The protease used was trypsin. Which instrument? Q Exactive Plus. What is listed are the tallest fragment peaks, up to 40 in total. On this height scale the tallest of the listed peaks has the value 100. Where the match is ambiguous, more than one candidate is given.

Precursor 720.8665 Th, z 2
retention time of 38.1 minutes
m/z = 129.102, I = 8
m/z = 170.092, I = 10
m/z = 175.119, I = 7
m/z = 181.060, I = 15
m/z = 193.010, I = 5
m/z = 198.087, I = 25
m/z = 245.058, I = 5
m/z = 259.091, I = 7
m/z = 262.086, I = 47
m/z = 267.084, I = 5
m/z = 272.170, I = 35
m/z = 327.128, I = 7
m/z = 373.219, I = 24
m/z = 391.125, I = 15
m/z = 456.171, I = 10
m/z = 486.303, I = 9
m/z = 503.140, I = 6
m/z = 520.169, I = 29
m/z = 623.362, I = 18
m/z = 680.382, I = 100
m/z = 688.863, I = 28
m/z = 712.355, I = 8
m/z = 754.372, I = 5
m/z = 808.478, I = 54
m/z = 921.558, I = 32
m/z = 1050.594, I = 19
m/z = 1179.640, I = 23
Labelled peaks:
  680.382 y6
  808.478 y7
  262.086 b2
  272.170 y2
  921.558 y8
  520.169 b4
  688.863 precursor-CH4SO++
  198.087 b2-CH4SO
  373.219 y3
  1179.640 y10
  1050.594 y9
  623.362 y5
  391.125 b3
  456.171 b4-CH4SO
  486.303 y4
  712.355 precursor-NH3++
  327.128 b3-CH4SO
  175.119 y1
  259.091 EE internal
  503.140 b4-NH3
  754.372 b7-CH4SO
  245.058 b2-NH3
Peptide matches:
  NM(ox)EELKGHLTPR [0.99]
Elemental formula: C60H101N19O20S
Precursor mass error: -0.5 ppm
Intensity explained: 92%
Bonds covered: 10 of 11
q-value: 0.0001
Order taken from the database: N1-M2